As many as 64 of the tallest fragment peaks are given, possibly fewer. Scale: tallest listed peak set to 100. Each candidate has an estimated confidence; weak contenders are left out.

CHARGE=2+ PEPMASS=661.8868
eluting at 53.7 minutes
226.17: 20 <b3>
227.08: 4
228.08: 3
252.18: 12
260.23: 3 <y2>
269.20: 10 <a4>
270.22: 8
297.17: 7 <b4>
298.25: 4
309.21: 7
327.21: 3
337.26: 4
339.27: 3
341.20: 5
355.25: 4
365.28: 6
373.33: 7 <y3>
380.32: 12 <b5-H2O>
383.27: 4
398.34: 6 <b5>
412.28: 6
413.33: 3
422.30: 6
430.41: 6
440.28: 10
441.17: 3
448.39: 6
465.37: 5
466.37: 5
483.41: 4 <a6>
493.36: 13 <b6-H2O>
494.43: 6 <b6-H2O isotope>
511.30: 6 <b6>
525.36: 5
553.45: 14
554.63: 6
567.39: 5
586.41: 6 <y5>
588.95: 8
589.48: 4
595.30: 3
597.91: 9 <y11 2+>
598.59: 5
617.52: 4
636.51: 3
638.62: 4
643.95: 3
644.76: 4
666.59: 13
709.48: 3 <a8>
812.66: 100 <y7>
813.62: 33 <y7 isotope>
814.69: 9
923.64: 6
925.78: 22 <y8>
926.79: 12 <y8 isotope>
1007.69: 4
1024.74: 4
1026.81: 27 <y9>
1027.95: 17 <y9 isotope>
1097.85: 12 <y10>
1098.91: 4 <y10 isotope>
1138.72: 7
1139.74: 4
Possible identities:
1) AGPATLPENVLLK, 99%
Mods: none
Elemental formula: C60H103N15O18
Monoisotopic mass: 1321.7606 Da
Bond coverage: 8 of 12
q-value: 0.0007
Specificity: one end was not made by the enzyme

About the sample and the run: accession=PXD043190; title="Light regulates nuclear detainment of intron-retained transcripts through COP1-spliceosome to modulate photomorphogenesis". Sampled organism(s): Arabidopsis thaliana. The sample: genotype: DCS4 overexpression (Flag tag); treatment: immunoprecipitation bait DCS4 (Flag tag). The enzyme used for digestion was trypsin. Acquisition details: instrument Orbitrap Fusion, fragmentation HCD. The fragment scans are low resolution (about ±0.5 m/z).